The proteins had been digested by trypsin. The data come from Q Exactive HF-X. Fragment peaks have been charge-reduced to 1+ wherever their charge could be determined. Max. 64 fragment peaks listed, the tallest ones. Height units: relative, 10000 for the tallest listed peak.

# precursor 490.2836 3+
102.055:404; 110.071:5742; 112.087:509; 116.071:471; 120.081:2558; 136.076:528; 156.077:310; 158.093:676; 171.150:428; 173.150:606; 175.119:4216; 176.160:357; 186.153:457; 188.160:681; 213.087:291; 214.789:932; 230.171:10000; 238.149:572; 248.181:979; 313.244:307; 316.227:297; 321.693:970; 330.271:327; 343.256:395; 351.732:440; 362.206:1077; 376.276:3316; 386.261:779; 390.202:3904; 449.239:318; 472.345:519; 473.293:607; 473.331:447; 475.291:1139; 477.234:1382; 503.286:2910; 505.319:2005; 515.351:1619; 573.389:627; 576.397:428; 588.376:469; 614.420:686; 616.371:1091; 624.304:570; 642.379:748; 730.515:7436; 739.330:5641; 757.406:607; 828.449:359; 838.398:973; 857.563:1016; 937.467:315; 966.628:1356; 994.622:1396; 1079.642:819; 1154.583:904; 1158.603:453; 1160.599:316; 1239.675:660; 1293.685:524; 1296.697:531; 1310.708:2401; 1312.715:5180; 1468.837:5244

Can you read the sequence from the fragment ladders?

The precursor is at m/z 490.2836, its charge is 3+, and its neutral mass is 1467.829 Da.

Starting from water plus a proton (19.018), the y series reads from the C-terminus:
y1 175.119: +156.101 = R
y ion 730.515: +555.396 = a gap, left open
y ion 1079.642: +349.127 = a gap that may be W + Y (this step gives no order)
Intact peptide (MH+) less the final y ion: 389.19 = C(+57.02) with the terminal +229.16

b series from the N-terminal end, starting value H+ (1.007):
b1 390.202: +389.195 = C(+57.02) with the terminal +229.16
b2 477.234: +87.032 = S
b3 624.304: +147.070 = F
b4 739.330: +115.026 = D
b5 838.398: +99.068 = V
b6 937.467: +99.069 = V
Step from the last b ion to MH+ less water: 513.36 = a gap that may be K(+229.16) + R (this step gives no order)

The complement of y 175.119 lies 357.26 from b 937.467: K(+229.16)

Peptide: (+229.16)-C(+57.02)SFDVVK(+229.16)R | calculated mass: 1467.827 Da.

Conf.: 99%
Matched peaks:
m/z 112.09: imm R-NH3
m/z 120.08: imm F
m/z 158.09: y1-NH3+
m/z 175.12: y1+
m/z 230.17: cleaved tag
m/z 316.23: y3++
m/z 362.21: a1+
m/z 390.20: b1+
m/z 449.24: a2+
m/z 477.23: b2+
m/z 515.35: y2-NH3+
m/z 614.42: y3-NH3+
m/z 624.30: b3+
m/z 730.52: y4+
m/z 739.33: b4+
m/z 838.40: b5+
m/z 937.47: b6+
m/z 1079.64: y7+
m/z 1468.84: p+